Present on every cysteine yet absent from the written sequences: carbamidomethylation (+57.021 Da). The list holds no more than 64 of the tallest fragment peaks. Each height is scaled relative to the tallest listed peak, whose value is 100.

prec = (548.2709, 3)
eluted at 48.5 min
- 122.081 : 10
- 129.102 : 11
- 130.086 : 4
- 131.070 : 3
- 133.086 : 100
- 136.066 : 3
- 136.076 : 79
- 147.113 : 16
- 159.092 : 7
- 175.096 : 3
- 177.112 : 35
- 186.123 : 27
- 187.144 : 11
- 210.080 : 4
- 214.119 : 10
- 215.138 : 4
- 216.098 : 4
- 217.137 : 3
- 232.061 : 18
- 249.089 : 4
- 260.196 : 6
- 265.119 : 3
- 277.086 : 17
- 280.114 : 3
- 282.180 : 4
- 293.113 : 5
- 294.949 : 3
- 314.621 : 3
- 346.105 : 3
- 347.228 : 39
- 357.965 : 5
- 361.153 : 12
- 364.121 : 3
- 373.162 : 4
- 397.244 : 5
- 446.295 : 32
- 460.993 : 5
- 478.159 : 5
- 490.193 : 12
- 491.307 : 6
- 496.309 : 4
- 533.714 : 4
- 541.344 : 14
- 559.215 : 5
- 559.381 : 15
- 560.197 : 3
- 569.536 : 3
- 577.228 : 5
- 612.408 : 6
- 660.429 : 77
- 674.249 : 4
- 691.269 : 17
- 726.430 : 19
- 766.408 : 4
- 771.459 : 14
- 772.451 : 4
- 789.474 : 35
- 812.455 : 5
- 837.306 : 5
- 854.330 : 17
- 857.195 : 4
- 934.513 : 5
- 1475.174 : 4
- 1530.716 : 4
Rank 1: NVM(+15.99)ESNYETLVSLK
Posterior probability: 0.99
Precursor error: -0.7 ppm
Matched intensity: 61%
Bond coverage: 12 of 13
Ion assignments: 129.102: y1-H2O, 130.086: y1-NH3, 136.076: imm Y, 147.113: y1, 186.123: a2, 214.119: b2, 215.138: y4-NH3++, 249.089: int. M(+15.99)E-CO, 260.196: y2, 265.119: int. YE-CO, 277.086: int. M(+15.99)E, 293.113: int. YE, 347.228: y3, 361.153: b3, 446.295: y4, 478.159: int. M(+15.99)ESN, 490.193: b4, 559.215: b5-H2O, 559.381: y5, 560.197: b5-NH3, 577.228: b5, 660.429: y6, 674.249: b6-NH3, 691.269: b6, 771.459: y7-H2O, 772.451: y7-NH3, 789.474: y7, 837.306: b7-NH3, 854.330: b7, 934.513: y8-H2O

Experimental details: Organism: Homo sapiens. Proteins were subjected to digestion with trypsin. Acquired with HCD fragmentation.